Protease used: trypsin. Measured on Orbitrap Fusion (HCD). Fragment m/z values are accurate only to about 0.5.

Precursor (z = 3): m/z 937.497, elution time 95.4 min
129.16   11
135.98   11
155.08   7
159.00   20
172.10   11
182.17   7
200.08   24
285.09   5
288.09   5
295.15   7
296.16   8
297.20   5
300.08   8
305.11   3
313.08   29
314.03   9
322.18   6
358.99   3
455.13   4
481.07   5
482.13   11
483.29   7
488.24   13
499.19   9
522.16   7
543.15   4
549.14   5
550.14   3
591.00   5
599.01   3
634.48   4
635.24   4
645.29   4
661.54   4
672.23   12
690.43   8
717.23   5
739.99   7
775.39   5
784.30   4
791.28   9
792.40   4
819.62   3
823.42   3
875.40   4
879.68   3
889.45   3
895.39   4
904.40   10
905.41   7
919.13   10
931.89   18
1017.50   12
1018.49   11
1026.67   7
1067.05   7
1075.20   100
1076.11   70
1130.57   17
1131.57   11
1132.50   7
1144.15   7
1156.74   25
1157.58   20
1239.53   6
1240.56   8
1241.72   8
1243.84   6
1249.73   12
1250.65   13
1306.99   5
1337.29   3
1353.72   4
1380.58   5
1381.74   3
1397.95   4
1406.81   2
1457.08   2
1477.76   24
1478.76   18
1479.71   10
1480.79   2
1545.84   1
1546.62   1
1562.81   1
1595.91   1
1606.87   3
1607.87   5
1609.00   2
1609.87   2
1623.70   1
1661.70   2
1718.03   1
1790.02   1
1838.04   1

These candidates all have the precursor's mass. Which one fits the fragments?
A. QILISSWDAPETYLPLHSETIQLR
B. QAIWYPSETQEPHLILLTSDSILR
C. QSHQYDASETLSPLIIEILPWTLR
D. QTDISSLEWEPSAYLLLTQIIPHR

Answer: B
b and y ion matches: 5 for A, 20 for B, 5 for C and 3 for D.

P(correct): 99%
Marked peaks:
288.09,y2
488.24,y4
690.43,y6
791.28,y7
904.40,y8
1017.50,y9
1130.57,y10
1380.58,y12
1477.76,y13
1606.87,y14
1026.67,y18^2
1075.20,y19^2
1156.74,y20^2
1249.73,y21^2
200.08,b2
313.08,b3
499.19,b4
784.30,b13^2
672.23,y6-18
1240.56,y21-18^2
295.15,b3-18
296.16,b3-17
481.07,b4-18
482.13,b4-17
645.29,b5-17
775.39,b13-18^2
172.10,a2
285.09,a3
135.98,immonium Y
159.00,immonium W
792.40,y7+i
905.41,y8+i
1131.57,y10+i
1381.74,y12+i
1478.76,y13+i